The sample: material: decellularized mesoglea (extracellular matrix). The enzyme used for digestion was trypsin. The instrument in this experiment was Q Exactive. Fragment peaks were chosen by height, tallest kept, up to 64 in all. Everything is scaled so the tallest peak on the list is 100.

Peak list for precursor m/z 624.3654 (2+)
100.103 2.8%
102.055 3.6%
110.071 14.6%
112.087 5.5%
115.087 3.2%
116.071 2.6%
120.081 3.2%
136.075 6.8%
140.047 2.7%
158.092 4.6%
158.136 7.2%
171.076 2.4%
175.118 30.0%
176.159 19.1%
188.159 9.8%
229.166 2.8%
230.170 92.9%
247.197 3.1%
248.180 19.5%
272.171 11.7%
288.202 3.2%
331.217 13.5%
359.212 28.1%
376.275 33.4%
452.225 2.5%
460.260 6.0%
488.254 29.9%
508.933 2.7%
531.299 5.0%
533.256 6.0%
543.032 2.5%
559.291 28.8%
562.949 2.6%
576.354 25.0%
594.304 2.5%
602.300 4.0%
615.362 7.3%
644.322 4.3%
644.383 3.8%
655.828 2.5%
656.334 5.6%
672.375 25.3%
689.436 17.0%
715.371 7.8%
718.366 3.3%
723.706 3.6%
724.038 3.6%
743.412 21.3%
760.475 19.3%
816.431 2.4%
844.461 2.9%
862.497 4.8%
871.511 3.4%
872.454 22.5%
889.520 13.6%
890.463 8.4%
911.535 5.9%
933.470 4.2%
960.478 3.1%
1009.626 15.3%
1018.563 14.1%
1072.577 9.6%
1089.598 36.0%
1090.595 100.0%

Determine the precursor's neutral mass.
1246.716 Da, calculated as (m/z − 1.00728) × 2.

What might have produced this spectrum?
(+229.16)-EEALAEK(+229.16)
How sure: 0.99
Alternatives: none in contention

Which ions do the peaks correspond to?
230.170 intact tag | 376.275 y1 | 488.254 b2 | 559.291 b3 | 359.212 b1 | 672.375 b4 | 576.354 y3 | 872.454 b6 | 743.412 b5 | 760.475 y5 | 689.436 y4 | 889.520 y6 | 331.217 a1 | 615.362 precursor-H2O++ | 460.260 a2 | 531.299 a3 | 644.383 a4 | 102.055 imm. E | 871.511 y6-H2O | 844.461 a6

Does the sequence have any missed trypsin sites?
There are none.